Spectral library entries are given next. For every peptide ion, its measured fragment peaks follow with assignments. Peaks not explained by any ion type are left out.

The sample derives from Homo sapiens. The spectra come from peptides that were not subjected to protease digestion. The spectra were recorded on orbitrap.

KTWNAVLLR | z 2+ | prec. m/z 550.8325
175.119  24 (y1), 271.177  7 (y2-NH3)
288.204  8 (y2), 372.168  9 (WNA internal)
401.287  7 (y3), 473.216  5 (TWNA internal)
500.357  11 (y4), 571.395  21 (y5)
668.412  7 (y6-NH3), 685.437  43 (y6)
854.494  5 (y7-NH3), 871.517  100 (y7)
954.557  5 (y8-H2O), 955.546  5 (y8-NH3)
972.565  98 (y8)
Estimated confidence: 99%